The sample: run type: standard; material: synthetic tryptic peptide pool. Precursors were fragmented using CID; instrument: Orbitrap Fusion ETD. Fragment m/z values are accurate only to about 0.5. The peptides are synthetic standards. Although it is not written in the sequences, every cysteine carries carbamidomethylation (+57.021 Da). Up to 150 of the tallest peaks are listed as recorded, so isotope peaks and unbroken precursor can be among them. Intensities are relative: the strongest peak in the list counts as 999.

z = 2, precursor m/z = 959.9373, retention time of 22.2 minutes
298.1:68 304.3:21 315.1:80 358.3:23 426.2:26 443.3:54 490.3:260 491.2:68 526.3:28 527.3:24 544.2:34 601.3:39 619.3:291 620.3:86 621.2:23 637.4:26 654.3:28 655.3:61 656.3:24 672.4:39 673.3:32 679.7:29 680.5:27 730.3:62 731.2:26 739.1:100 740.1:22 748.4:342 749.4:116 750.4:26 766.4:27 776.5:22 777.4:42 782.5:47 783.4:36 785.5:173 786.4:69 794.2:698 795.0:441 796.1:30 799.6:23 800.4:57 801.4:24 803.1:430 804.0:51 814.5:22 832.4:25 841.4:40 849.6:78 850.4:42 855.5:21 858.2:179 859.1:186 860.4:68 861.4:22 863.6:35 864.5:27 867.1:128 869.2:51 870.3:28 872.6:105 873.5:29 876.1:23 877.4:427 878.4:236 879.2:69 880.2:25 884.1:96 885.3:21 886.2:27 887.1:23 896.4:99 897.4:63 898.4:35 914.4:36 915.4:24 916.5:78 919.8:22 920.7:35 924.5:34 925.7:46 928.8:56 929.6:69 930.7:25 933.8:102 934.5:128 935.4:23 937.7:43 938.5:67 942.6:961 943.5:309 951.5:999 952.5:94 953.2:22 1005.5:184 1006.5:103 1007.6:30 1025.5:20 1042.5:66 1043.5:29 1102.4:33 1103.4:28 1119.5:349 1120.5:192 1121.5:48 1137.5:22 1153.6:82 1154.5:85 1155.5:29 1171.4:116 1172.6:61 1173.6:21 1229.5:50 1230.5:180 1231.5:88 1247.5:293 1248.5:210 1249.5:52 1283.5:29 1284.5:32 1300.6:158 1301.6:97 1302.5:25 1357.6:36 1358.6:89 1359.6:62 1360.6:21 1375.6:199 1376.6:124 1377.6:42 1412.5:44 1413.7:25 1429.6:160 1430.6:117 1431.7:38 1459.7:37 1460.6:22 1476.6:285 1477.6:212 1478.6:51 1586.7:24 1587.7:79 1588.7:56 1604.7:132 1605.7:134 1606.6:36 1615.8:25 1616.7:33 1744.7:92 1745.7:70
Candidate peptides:
1) WQQTQQNKEEEWER (confidence 0.99)
Modifications: none
Molecular formula: C82H119N25O29
Intensity explained: 52%
Bond coverage: 13 of 13
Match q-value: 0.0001
Residues the ladder does not order: none
Peaks accounted for:
  803.1 y12²⁺
  877.4 y6
  1119.5 y8
  748.4 y5
  1247.5 y9
  619.3 y4
  1476.6 y11
  490.3 y3
  878.4 y6 13C
  1477.6 y11 13C
  1248.5 y9 13C
  1375.6 y10
  1120.5 y8 13C
  1005.5 y7
  1230.5 y9-NH3
  1429.6 b11
  1300.6 b10
  1605.7 y12 13C
  1604.7 y12
  867.1 y13²⁺
  1376.6 y10 13C
  1430.6 b11 13C
  749.4 y5 13C
  1171.4 b9
  1006.5 y7 13C
  739.1 y11²⁺
  896.4 b7-H2O
  1301.6 b10 13C
  1744.7 b13
  1358.6 y10-NH3
  1231.5 y9-NH3 13C
  620.3 y4 13C
  1154.5 b9-NH3
  1153.6 b9-H2O
  315.1 b2
  1745.7 b13 13C
  491.2 y3 13C
  860.4 y6-NH3
  298.1 b2-NH3
  1042.5 b8
  1359.6 y10-NH3 13C
  1172.6 b9 13C
  655.3 b5-NH3
  800.4 b6
  443.3 b3
  1412.5 b11-NH3
  672.4 b5
  601.3 y4-H2O
  1459.7 y11-NH3
  914.4 b7
  1357.6 y10-H2O
  544.2 b4
  1102.4 y8-NH3
  1283.5 b10-NH3
  1043.5 b8 13C
  1155.5 b9-NH3 13C
  526.3 b4-H2O
  1103.4 y8-NH3 13C
  654.3 b5-H2O
  426.2 b3-NH3
  1413.7 b11-NH3 13C
  1615.8 b12
  801.4 b6 13C
  656.3 b5-NH3 13C
  1586.7 y12-H2O
  915.4 b7 13C
  861.4 y6-NH3 13C
  1460.6 y11-NH3 13C
  1025.5 b8-NH3